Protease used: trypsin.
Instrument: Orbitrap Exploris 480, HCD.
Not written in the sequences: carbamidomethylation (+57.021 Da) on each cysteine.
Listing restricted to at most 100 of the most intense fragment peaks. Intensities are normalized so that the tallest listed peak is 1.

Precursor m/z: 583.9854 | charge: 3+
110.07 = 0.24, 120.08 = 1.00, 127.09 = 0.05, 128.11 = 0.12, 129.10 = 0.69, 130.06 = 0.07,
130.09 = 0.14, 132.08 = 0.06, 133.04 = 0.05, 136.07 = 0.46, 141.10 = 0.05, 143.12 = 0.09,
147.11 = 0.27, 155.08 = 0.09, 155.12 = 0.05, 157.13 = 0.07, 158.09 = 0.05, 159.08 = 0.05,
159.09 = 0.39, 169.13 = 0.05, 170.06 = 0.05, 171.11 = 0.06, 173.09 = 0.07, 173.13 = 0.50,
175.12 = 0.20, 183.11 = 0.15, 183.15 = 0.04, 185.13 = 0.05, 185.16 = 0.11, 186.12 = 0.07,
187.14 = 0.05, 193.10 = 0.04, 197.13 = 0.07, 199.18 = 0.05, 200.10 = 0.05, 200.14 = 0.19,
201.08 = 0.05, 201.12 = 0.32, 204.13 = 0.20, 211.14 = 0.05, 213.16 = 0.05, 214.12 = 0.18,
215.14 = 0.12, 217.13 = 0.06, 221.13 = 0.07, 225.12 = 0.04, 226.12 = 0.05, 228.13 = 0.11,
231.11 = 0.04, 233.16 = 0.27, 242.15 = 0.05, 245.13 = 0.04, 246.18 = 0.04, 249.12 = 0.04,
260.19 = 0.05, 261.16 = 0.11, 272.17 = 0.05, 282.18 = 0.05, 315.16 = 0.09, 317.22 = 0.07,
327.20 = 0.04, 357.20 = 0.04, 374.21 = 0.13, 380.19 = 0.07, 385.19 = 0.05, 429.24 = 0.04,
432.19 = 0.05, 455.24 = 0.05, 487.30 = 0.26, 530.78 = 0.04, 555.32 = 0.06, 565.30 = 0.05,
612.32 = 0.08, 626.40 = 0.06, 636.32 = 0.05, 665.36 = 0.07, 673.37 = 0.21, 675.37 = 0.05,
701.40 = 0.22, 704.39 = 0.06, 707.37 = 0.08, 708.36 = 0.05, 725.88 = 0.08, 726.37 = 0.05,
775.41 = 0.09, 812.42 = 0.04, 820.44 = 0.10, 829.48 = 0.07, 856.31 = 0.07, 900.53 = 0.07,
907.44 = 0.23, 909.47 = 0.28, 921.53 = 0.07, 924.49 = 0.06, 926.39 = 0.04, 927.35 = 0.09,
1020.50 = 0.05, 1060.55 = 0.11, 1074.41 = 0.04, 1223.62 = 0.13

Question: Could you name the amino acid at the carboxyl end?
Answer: K (lysine).

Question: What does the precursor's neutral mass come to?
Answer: 1748.934 Da. Working: subtract the proton mass 1.00728 from the m/z, then multiply by 3.

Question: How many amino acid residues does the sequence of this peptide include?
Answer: The peptide is 16 residues long.

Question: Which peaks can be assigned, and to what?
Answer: 147.11: y1 +K | 204.13: y2 +G | 317.22: y3 +I | 701.40: y7 | 829.48: y8 +K | 900.53: y9 +A | 1060.55: y10 +C | 530.78: y10++ | 1223.62: y11 +Y | 612.32: y11++ | 725.88: y13++ +NI | 775.41: y14++ +V | 201.12: b2 +VT | 129.10: y1-H2O | 130.09: y1-NH3 | 186.12: y2-H2O | 183.11: b2-H2O | 282.18: b3-H2O | 708.36: b13-H2O++ | 173.13: a2 | 315.16: TVN internal | 327.20: VNI internal | 385.19: PGMV internal | 133.04: Imm-C(cam) | 136.07: Imm-Y

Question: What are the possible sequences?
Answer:
1. VTVNIYCAKPGMVIGK, almost certain
Probably co-isolated: VCTHNDEAFWIQAR (3+, m/z 582.94): 175.12: y1 | 374.21: y3 | 487.30: y4 | 673.37: y5 | 820.44: y6 | 856.31: b7 | 927.35: b8